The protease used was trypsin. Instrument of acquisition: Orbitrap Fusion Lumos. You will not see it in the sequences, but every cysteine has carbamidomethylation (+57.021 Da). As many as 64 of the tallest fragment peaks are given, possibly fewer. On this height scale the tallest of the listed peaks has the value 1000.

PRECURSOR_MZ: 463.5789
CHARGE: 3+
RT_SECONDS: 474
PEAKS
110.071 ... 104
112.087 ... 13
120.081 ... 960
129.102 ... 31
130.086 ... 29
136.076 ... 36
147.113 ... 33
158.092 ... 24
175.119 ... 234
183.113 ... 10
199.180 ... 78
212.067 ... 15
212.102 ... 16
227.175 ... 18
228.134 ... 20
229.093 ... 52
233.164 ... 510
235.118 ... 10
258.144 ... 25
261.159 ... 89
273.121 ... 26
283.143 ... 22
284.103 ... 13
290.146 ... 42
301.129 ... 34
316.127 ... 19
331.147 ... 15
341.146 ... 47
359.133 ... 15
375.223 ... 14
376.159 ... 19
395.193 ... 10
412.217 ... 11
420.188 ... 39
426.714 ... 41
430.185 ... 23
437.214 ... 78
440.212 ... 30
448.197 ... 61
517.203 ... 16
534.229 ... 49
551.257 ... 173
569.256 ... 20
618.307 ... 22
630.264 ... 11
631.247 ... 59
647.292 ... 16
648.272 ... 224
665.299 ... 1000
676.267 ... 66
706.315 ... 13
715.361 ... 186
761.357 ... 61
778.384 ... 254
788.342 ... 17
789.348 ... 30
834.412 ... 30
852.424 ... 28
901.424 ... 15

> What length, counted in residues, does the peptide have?
It has 11 residues.

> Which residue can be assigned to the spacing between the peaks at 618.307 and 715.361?
The peaks are 97.054 apart, matching proline (P) with residue mass 97.053.

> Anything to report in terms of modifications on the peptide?
No.

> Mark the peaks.
| m/z | ion |
|---|---|
| 147.113 | y1 +K |
| 375.223 | y3 +VE |
| 618.307 | y5 +NE |
| 715.361 | y6 +P |
| 852.424 | y7 +H |
| 426.714 | y7 2+ |
| 227.175 | b2 +IL |
| 129.102 | y1-H2O |
| 130.086 | y1-NH3 |
| 258.144 | y2-H2O |
| 834.412 | y7-H2O |
| 199.180 | a2 |
| 341.146 | int(PNE) |
| 440.212 | int(PNEV) |
| 448.197 | int(FYH) |
| 569.256 | int(PNEVE) |
| 110.071 | imm H |
| 120.081 | imm F |
| 136.076 | imm Y |

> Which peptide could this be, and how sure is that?
ILFYHPNEVEK
Conf.: 99%
Could also be: none in contention

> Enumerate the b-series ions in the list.
b2.

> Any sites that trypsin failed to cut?
Count: 0.

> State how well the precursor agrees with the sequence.
A theoretical m/z of 463.5785 puts the error at +0.9 ppm.